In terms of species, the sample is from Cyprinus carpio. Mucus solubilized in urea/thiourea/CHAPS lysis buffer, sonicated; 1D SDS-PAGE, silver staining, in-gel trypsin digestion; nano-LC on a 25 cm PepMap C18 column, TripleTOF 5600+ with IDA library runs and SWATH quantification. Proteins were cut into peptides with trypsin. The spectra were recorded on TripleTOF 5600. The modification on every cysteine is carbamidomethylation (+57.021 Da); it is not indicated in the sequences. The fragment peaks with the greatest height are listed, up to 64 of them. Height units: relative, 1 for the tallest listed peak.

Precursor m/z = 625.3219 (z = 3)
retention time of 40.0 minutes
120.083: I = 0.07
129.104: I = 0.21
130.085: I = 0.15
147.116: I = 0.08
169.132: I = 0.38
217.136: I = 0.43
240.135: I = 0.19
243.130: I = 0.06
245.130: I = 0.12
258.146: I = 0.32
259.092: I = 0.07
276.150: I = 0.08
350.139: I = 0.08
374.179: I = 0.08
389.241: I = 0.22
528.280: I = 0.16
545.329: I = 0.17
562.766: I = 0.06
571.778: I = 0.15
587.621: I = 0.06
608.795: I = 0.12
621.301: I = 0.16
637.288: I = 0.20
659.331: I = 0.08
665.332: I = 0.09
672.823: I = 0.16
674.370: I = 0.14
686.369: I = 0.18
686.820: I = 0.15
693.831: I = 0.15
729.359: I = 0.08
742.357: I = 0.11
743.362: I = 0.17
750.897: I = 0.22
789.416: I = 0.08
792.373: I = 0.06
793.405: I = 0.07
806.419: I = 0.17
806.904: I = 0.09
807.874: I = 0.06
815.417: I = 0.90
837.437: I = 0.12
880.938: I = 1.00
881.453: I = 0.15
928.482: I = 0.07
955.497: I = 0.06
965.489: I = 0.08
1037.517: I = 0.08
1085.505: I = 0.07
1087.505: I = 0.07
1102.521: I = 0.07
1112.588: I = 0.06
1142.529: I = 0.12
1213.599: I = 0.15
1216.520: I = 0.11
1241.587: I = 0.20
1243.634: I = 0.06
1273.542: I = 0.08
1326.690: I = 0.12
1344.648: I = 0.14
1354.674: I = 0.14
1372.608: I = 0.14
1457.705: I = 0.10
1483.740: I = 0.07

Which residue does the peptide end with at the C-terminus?
Lysine, written K.

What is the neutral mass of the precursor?
1872.944 Da; that is (m/z − 1.00728) times 3.

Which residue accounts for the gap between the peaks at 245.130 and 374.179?
The peaks are 129.049 apart, matching glutamate (E) with residue mass 129.043.

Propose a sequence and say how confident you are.
IMEEIRHQYEGVIEK [firm, 99%]

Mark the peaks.
129.104 (y1-H2O), 130.085 (y1-NH3), 217.136 (a2), 245.130 (b2), 258.146 (y2-H2O), 259.092 (EE internal), 374.179 (b3), 389.241 (y3), 528.280 (EEIR internal), 545.329 (y5), 674.370 (y6), 686.369 (y11(2+)), 693.831 (b11(2+)), 743.362 (b12(2+)), 750.897 (y12(2+)), 806.419 (y13-H2O(2+)), 806.904 (y13-NH3(2+)), 815.417 (y13(2+)), 837.437 (y7), 880.938 (y14(2+)), 965.489 (y8), 1037.517 (b8), 1483.740 (y12-NH3)